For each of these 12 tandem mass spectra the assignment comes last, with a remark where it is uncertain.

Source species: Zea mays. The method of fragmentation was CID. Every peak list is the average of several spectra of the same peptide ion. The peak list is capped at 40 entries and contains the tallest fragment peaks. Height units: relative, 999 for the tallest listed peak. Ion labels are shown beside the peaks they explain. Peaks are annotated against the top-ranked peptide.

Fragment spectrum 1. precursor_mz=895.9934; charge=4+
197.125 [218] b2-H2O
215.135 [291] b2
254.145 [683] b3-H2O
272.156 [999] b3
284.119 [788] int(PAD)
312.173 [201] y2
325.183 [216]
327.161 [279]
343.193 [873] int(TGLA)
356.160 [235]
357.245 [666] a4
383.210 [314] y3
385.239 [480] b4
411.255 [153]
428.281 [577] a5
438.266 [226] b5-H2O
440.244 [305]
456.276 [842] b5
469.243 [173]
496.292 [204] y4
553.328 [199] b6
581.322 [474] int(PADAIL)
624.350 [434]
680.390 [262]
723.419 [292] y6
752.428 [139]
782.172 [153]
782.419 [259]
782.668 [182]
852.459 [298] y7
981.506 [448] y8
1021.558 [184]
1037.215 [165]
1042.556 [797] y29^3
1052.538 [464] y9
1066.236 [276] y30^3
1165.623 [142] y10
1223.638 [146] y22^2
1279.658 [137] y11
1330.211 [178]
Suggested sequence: LTGLAPADAILVASSILHM[Oxidation]LNLANLAEEVQIAHR (very likely, 90%)
Calculated mass: 3579.9447 Da
Backbone bonds with an ion: 15 of 33

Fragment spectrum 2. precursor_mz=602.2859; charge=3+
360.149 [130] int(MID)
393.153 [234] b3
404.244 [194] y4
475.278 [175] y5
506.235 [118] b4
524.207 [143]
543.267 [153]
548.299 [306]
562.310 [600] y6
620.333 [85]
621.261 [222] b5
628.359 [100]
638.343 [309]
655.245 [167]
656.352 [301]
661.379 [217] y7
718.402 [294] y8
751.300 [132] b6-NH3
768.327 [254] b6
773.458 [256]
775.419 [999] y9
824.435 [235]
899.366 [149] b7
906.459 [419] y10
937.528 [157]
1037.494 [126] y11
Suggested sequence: NFMIDFMMGGVSAAVSK (near certain, 99%)
Calculated mass: 1803.8358 Da
Backbone bonds with an ion: 11 of 16

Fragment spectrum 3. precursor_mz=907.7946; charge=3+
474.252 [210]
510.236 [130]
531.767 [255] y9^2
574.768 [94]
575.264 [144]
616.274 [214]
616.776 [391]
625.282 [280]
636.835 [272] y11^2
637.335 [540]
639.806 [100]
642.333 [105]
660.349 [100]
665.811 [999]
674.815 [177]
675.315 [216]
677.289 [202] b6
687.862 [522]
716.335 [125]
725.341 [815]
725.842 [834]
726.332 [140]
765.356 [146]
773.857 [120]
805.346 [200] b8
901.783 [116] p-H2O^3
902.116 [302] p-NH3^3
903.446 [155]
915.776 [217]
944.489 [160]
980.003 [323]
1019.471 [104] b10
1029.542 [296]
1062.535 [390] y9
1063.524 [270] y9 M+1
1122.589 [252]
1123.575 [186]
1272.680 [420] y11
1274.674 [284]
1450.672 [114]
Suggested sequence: PGFM[Oxidation]VEGATLETVTPIPYDVVNDLK (toss-up, 60%)

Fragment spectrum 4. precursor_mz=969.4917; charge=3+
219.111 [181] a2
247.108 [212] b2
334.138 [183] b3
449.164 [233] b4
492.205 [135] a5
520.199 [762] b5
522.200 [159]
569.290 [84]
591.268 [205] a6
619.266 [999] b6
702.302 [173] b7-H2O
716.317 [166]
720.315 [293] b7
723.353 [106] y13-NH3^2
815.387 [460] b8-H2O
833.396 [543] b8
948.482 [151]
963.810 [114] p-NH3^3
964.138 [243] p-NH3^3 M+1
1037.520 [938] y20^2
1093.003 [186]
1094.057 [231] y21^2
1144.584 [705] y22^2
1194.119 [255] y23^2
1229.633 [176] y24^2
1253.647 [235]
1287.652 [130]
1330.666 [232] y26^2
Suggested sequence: M[Oxidation]VSDAVTIPVIASSGAGAVQHFSEIFEK (very likely, 90%)
Calculated mass: 2905.4532 Da
Backbone bonds with an ion: 7 of 27

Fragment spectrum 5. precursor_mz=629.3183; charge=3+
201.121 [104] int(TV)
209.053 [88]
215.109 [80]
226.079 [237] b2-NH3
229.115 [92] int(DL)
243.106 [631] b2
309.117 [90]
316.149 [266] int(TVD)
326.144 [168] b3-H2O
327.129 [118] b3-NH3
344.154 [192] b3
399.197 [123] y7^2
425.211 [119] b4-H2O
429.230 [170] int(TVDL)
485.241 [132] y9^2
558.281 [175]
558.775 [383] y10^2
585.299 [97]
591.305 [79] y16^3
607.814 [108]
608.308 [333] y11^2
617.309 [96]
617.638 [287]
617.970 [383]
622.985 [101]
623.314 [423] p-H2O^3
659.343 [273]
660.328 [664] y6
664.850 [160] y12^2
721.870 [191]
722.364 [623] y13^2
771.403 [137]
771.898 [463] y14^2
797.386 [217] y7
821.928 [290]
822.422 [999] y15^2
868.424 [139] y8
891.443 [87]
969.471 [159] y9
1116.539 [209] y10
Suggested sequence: NQTVDLVFTAHPTQ[Deamidated]SAR (near certain, 99%)
Calculated mass: 1884.9330 Da
Backbone bonds with an ion: 11 of 16

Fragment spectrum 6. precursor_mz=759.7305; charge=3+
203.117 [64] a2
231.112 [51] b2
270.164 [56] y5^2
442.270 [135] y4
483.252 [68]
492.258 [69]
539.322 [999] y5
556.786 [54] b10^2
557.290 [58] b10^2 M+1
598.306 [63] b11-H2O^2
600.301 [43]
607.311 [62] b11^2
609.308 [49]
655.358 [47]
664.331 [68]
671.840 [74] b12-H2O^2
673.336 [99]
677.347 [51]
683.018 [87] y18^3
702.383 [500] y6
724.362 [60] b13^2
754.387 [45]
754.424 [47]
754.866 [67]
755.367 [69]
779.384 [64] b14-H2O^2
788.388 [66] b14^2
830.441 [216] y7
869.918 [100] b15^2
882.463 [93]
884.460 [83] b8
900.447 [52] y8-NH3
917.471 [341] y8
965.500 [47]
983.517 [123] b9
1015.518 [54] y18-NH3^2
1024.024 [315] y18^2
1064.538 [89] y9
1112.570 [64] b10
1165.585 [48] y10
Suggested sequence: MVPTKPMVVETFSQYPPLGR (near certain, 99%)
Calculated mass: 2276.1697 Da
Backbone bonds with an ion: 10 of 19

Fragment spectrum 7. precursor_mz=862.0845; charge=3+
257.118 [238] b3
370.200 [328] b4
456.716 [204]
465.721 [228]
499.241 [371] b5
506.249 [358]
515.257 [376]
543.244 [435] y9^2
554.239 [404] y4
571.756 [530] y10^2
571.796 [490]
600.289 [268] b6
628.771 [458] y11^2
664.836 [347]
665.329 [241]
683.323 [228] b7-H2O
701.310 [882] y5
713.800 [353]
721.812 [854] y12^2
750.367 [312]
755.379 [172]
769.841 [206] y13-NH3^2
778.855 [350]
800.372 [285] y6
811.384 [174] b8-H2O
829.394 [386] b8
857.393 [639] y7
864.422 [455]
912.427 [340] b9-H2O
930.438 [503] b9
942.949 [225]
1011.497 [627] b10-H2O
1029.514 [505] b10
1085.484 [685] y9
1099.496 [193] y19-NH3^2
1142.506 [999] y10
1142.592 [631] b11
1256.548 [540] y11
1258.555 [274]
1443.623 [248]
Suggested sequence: NAALETTQTVIWNGPMGVFEYDK (near certain, 99%)
Calculated mass: 2583.2315 Da
Backbone bonds with an ion: 15 of 22

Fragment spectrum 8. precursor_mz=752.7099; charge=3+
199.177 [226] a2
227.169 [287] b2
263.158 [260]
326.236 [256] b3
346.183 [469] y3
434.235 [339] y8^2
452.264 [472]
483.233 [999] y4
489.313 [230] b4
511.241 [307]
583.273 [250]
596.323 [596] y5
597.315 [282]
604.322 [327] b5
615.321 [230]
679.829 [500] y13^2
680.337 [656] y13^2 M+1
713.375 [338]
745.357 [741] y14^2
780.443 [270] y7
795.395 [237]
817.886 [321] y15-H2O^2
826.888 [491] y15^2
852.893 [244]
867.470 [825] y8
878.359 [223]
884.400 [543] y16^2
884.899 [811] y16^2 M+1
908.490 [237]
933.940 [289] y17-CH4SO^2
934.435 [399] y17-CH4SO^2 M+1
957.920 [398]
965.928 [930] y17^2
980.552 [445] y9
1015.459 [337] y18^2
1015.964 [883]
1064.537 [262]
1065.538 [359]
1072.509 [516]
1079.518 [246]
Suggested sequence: LLVYDYMSM[Oxidation]GSLSALLHGNR (very likely, 90%); else LLVYDYM[Oxidation]SMGSLSALLHGNR (long shot, 5%)
The peaks do not settle the modification site.
Calculated mass: 2255.1079 Da
Backbone bonds with an ion: 12 of 19

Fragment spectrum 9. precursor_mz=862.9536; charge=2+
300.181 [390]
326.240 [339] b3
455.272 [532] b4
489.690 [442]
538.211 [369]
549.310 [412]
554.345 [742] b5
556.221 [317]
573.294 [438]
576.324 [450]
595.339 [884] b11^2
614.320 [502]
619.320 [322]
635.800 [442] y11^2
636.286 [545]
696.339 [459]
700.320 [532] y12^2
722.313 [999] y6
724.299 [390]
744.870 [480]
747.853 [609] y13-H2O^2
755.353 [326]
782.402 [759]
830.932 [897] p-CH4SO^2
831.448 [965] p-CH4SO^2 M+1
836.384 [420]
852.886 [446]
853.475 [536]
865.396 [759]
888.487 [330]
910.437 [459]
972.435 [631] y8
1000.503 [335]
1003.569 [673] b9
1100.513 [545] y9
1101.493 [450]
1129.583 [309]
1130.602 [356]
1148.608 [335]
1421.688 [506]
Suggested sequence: LVLEVAQHLGEN[Deamidated]M[Oxidation]VR (near certain, 99%)
Calculated mass: 1723.8927 Da
Backbone bonds with an ion: 7 of 14

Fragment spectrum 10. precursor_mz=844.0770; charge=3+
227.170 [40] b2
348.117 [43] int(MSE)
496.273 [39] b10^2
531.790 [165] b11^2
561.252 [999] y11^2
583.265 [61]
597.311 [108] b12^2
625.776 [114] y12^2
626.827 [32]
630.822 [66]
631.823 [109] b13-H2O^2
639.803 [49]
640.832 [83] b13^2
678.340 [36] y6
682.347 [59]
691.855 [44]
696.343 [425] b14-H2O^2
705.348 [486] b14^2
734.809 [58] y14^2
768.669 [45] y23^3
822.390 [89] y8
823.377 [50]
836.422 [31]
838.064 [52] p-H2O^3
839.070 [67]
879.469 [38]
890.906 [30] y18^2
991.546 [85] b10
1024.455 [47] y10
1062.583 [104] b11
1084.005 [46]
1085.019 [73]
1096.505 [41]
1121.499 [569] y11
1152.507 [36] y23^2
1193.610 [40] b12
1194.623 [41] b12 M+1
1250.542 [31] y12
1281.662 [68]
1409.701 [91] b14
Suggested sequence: LISGEHIGALAMSEPN[Deamidated]SGSDVVSMK (very likely, 90%)
Calculated mass: 2529.2091 Da
Backbone bonds with an ion: 10 of 24

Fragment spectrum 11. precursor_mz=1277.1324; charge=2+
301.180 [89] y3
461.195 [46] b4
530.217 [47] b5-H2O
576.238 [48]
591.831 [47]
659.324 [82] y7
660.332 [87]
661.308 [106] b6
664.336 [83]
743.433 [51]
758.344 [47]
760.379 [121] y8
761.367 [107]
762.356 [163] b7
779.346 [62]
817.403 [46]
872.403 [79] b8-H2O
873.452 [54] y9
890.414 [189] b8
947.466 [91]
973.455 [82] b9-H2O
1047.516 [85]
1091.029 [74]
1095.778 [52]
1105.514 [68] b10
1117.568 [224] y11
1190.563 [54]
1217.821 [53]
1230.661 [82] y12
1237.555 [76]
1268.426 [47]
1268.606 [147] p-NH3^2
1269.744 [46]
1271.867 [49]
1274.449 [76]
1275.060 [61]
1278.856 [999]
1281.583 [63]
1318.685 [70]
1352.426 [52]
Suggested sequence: MELSSLTQTNMSLPFITATADGPK (very likely, 90%)
Calculated mass: 2552.2502 Da
Backbone bonds with an ion: 11 of 23

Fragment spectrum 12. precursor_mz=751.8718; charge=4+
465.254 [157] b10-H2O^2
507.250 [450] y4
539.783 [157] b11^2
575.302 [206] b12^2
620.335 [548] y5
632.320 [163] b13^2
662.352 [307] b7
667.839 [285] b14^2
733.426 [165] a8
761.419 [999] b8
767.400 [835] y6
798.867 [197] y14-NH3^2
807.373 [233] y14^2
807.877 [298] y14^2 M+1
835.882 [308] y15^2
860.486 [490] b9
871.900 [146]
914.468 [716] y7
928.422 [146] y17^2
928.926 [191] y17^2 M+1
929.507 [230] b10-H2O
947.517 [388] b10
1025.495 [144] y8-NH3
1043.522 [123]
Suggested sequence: LVHTGPGVVSMANAGPNTN[Deamidated]GSQFFIC[Carbamidomethyl]TVK (toss-up, 55%); else LVHTGPGVVSMANAGPN[Deamidated]TNGSQFFIC[Carbamidomethyl]TVK (long shot, 20%); else LVHTGPGVVSMANAGPNTNGSQ[Deamidated]FFIC[Carbamidomethyl]TVK (long shot, 15%)
The peaks do not settle the modification site.